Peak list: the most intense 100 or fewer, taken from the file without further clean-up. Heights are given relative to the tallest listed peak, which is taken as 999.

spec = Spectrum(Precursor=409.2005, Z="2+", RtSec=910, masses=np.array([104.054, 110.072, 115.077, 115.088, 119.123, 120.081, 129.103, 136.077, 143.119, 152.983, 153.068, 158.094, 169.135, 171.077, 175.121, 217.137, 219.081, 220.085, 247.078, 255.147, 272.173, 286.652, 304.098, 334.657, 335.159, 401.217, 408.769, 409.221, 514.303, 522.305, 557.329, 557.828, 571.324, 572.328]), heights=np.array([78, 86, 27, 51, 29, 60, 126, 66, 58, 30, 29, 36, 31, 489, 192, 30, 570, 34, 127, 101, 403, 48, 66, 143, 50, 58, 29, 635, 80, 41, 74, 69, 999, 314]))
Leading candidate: DMGLEPR
Conf.: 99%
Modifications: none
Molecular formula: C33H56N10O12S
Theoretical neutral mass: 816.3800 Da
Precursor mass error: +7.9 ppm
Explained intensity: 58%
Backbone bonds with an ion: 5 of 6
Protein: Diaminopimelate decarboxylase (C3Y92_10165, A0A4P6HNF5)
Order not fixed by the main ion series: D1-M2
Peak labels:
m/z 104.05: M immonium
m/z 158.09: y1-NH3
m/z 175.12: y1
m/z 219.08: a2
m/z 220.09: a2 13C
m/z 247.08: b2
m/z 255.15: y2-NH3
m/z 272.17: y2
m/z 304.10: b3
m/z 401.22: y3
m/z 514.30: y4
m/z 571.32: y5
m/z 572.33: y5 13C

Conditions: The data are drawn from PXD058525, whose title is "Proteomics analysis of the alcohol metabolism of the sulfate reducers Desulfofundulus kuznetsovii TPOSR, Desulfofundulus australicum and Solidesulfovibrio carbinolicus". Sample conditions: material: cells; genotype: wild type; treatment: electron donor: ethanol; dose: 20 mM; medium: sulfate basal medium with cobalt and vitamin B12; time: mid-exponential phase. Peptides were generated by digestion with trypsin. Measured on Orbitrap Exploris 480 (HCD).